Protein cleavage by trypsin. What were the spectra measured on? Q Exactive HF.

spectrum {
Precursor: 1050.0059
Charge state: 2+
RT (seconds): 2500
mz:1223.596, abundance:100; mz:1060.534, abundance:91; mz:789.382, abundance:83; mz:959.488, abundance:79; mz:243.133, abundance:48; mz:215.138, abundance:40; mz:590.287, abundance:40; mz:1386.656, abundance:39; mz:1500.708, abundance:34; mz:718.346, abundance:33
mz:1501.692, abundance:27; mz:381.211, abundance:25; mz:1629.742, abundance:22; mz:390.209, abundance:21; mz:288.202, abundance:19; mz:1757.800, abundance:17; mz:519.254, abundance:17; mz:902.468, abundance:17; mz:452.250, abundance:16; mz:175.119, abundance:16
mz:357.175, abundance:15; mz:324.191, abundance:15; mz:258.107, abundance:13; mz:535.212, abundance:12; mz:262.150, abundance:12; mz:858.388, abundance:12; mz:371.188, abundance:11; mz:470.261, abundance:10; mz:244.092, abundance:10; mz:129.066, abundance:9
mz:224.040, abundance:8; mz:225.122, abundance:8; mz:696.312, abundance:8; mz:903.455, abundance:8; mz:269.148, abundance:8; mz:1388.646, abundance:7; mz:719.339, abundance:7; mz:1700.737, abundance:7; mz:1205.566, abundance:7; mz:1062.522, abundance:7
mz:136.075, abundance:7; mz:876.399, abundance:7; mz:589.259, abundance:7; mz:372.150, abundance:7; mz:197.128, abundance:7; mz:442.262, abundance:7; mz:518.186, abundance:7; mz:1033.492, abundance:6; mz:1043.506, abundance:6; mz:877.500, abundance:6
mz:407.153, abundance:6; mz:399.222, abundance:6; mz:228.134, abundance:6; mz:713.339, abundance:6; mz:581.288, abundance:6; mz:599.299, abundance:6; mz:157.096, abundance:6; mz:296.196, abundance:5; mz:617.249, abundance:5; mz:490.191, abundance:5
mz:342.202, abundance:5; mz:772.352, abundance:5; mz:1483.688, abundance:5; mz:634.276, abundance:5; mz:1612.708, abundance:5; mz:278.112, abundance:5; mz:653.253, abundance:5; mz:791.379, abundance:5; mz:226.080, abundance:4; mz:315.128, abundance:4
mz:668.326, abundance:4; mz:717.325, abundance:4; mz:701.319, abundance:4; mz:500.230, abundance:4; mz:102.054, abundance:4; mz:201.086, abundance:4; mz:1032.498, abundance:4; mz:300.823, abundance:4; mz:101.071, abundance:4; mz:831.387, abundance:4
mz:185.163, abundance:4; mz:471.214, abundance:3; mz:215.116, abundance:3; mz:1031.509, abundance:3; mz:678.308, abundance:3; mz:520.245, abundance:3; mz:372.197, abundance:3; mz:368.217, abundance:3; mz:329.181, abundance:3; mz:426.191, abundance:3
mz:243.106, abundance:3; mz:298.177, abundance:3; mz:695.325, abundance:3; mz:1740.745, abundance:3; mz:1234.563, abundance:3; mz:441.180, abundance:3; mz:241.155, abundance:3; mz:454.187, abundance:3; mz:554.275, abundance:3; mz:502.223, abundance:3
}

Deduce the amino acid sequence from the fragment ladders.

The precursor's neutral mass is 2097.997 Da, given m/z 1050.0059 and charge 2+.

Reading from the C-terminal end, the y series starts at water plus a proton (19.018):
y1 175.119: +156.101 = R
y2 262.150: +87.031 = S
y3 390.209: +128.059 = Q
y4 519.254: +129.045 = E
y5 590.287: +71.033 = A
y6 718.346: +128.059 = Q
y7 789.382: +71.036 = A
y8 902.468: +113.086 = L/I
y9 959.488: +57.020 = G
y10 1060.534: +101.046 = T
y11 1223.596: +163.062 = Y
y12 1386.656: +163.060 = Y
y13 1500.708: +114.052 = N
y14 1629.742: +129.034 = E
y? 1757.800: +128.058 = perhaps Q, or A + G (order unknown)
Gap between the last y ion and the whole peptide (MH+): 341.20 = a gap, left open

From the N-terminus, the b series, with one proton (1.007) as its origin:
b2 243.133: +242.126 = perhaps E + L/I, or K + N (order unknown)
b3 342.202: +99.069 = V
b4 399.222: +57.020 = G
b5 470.261: +71.039 = A
b6 599.299: +129.038 = E
b7 713.339: +114.040 = N
b8 876.399: +163.060 = Y

So far the sequence reads [gap 242.126]VGAENYYTGLAQAEQSR, with masses in place of the unread parts. L is written for L/I.

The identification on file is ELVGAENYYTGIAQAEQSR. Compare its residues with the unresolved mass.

242.126 Da is EL, whose residues add up to 242.127.
Calculated mass 2097.997 Da; observed 2097.997 Da.

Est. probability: 0.99
Fragment assignments:
| m/z | ion |
|---|---|
| 101.071 | immonium Q |
| 102.054 | a(1) |
| 129.066 | int GA |
| 136.075 | immonium Y |
| 157.096 | int VG |
| 175.119 | y(1) |
| 201.086 | int AE |
| 215.138 | a(2) |
| 225.122 | b(2)-H2O |
| 226.080 | int EN-H2O |
| 228.134 | int VGA |
| 243.133 | b(2) |
| 244.092 | int EN |
| 258.107 | int EQ |
| 262.150 | y(2) |
| 278.112 | int NY |
| 315.128 | int AEN |
| 324.191 | b(3)-H2O |
| 342.202 | b(3) |
| 357.175 | int VGAE |
| 372.150 | int GAEN |
| 372.197 | y(3)-H2O |
| 381.211 | b(4)-H2O |
| 390.209 | y(3) |
| 399.222 | b(4) |
| 407.153 | int ENY |
| 442.262 | a(5) |
| 452.250 | b(5)-H2O |
| 470.261 | b(5) |
| 502.223 | y(4)-NH3 |
| 519.254 | y(4) |
| 581.288 | b(6)-H2O |
| 590.287 | y(5) |
| 599.299 | b(6) |
| 696.312 | b(7)-NH3 |
| 701.319 | y(6)-NH3 |
| 713.339 | b(7) |
| 718.346 | y(6) |
| 772.352 | y(7)-NH3 |
| 789.382 | y(7) |
| 858.388 | b(8)-H2O |
| 876.399 | b(8) |
| 902.468 | y(8) |
| 959.488 | y(9) |
| 1043.506 | y(10)-NH3 |
| 1060.534 | y(10) |
| 1223.596 | y(11) |
| 1386.656 | y(12) |
| 1483.688 | y(13)-NH3 |
| 1500.708 | y(13) |
| 1612.708 | y(14)-NH3 |
| 1629.742 | y(14) |
| 1757.800 | y(16) |